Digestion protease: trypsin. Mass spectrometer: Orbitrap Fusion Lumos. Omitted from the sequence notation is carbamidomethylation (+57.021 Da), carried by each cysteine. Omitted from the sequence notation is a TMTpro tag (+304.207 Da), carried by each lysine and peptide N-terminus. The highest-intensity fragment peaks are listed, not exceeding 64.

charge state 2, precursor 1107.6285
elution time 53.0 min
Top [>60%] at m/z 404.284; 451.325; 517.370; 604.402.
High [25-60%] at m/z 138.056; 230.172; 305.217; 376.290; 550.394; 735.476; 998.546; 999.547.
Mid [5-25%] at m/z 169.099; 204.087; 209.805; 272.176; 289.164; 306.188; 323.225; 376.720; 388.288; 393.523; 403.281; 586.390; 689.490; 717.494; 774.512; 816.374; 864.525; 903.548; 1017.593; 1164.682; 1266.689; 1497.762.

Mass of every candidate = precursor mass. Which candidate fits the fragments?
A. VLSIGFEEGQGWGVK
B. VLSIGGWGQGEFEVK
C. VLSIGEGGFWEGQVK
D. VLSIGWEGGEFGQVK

C = VLSIGEGGFWEGQVK. Matched b and y ions per candidate: 8 for A, 9 for B, 12 for C and 9 for D.

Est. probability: 0.99
Ions assigned: 305.217: intact tag, 376.290: a1, 404.284: b1, 451.325: y1, 517.370: b2, 550.394: y2, 586.390: b3-H2O, 604.402: b3, 689.490: a4, 717.494: b4, 735.476: y4, 774.512: b5, 864.525: y5, 903.548: b6, 1017.593: b8, 1164.682: b9, 1497.762: y11